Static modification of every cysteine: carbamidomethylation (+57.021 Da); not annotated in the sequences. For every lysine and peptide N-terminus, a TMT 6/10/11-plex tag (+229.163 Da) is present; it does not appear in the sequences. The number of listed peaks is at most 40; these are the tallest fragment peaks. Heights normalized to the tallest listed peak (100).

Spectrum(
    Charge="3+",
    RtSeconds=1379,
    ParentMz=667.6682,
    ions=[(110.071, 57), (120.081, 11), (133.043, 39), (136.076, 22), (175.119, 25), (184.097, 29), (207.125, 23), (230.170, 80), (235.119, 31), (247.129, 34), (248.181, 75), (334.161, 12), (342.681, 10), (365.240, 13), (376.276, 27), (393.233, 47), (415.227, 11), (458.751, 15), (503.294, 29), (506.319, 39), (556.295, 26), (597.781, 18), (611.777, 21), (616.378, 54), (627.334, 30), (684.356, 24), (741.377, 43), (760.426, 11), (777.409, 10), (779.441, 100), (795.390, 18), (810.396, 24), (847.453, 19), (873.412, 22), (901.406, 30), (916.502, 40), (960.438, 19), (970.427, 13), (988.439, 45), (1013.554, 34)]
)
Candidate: YYAGGCSPHYILNTR
Assignment confidence: confident
Chemical formula: C87[13C]4H134N23[15N]O25S; Calculated mass: 1999.9777 Da; Explained intensity: 72%; Source protein: Complement component C8 beta chain (C8B, P07358); Protein positions: 195-209; Organism: Homo sapiens; Observed mass: 1999.983 Da; Order taken from the database: L12-T14
Annotated peaks:
immonium H: 110.071
immonium C(cam): 133.043
immonium Y: 136.076
y1+: 175.119
int. PH-CO: 207.125
cleaved tag: 230.170
int. PH: 235.119
a1+: 365.240
b1+: 393.233
y7++: 458.751
y4+: 503.294
b2+: 556.295
b9++: 611.777
y5+: 616.378
b3+: 627.334
b4+: 684.356
b5+: 741.377
y6+: 779.441
a6+: 873.412
b6+: 901.406
y7+: 916.502
a7+: 960.438
b7-H2O+: 970.427
b7+: 988.439
y8+: 1013.554

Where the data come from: Species: Homo sapiens. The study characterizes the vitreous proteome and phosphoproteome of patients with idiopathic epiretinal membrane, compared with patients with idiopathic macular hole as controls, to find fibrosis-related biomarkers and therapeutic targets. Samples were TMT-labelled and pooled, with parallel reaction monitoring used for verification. For digestion, trypsin was used. Instrument: Orbitrap Exploris 480, HCD.